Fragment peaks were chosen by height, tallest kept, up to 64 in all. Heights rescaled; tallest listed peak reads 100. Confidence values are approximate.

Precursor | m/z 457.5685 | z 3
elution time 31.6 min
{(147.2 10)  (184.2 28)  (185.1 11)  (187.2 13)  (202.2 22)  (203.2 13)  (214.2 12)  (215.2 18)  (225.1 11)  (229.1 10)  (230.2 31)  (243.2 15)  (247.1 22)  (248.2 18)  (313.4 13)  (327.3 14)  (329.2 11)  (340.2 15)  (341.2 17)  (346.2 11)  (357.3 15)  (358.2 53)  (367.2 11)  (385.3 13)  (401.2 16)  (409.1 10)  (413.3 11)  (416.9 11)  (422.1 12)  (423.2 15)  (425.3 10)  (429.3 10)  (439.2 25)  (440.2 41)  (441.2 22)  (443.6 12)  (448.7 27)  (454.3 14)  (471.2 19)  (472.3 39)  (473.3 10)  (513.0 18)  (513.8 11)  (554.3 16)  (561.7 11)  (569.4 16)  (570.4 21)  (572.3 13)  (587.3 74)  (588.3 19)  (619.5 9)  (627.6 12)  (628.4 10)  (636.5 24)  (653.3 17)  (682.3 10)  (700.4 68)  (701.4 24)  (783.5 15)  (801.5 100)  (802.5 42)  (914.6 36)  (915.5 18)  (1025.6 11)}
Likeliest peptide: VN[Deamidated]NQLTLDSHTK - 70% / VNN[Deamidated]QLTLDSHTK - 25%
Neutral mass: 1369.684 Da
Peak annotations (top candidate):
y1: 147.2
a2: 187.2
b2: 215.2
y2-H2O: 230.2
b3: 329.2
y3-H2O: 367.2
y3: 385.3
y7++: 401.2
a4: 429.3
b4-H2O: 439.2
b4-NH3: 440.2
y4-H2O: 454.3
y4: 472.3
y4 iso1: 473.3
b5: 570.4
y5: 587.3
y5 iso1: 588.3
y11++: 636.5
b6-H2O: 653.3
y6: 700.4
y6 iso1: 701.4
y7: 801.5
y7 iso1: 802.5
y8: 914.6
y8 iso1: 915.5
y9-NH3: 1025.6

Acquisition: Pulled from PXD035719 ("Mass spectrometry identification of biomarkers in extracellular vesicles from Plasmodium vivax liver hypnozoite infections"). Experimental condition: material: plasma extracellular vesicles. Proteins were proteolysed with trypsin. Fragmentation by HCD; spectra measured on Orbitrap Fusion Lumos. Expect fragment mass errors of up to 0.5 m/z.